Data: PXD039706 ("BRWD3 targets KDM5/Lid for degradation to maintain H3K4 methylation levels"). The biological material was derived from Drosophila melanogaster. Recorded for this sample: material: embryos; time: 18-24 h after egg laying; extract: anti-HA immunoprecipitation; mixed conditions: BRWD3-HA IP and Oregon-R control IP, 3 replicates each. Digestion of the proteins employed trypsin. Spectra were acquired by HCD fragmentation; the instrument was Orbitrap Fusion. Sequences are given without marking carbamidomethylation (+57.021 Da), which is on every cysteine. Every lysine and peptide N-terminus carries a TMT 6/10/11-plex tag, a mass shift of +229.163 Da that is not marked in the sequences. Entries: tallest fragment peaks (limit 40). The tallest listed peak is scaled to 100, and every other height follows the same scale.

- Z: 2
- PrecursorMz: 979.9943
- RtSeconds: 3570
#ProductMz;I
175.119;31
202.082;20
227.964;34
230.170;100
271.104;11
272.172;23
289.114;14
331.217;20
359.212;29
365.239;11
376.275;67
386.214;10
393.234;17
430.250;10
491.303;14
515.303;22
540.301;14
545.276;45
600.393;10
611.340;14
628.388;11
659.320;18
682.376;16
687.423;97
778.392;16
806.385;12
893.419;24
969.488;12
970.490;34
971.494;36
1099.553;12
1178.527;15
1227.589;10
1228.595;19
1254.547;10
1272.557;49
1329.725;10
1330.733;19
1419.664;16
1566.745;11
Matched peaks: 376.275 y1 +K, 491.303 y2 +D, 687.423 y4 +PV, 359.212 b1 +E, 430.250 b2 +A, 545.276 b3 +D, 659.320 b4 +N, 806.385 b5 +F, 893.419 b6 +S, 1272.557 b9 +YTD, 1254.547 b9-H2O, 331.217 a1, 778.392 a5, 230.170 tag ion
Ranking:
#1 EADNFSYTDPVDK (prob. 99%)
Modifications: only the fixed ones
Elemental formula: C81[13C]8H133N17[15N]2O30
Theoretical neutral mass: 1957.9675 Da
Precursor error: +3.3 ppm
Intensity explained: 53%
Bond coverage: 9 of 12
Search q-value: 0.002
Protein match: Phosphoglucomutase 1 (Pgm1, Q9VUY9)
Protein positions: 470-482
Protein's organism: Drosophila melanogaster
Measured neutral mass: 1957.974 Da
Residues the ladder does not order: Y7-D9, P10-V11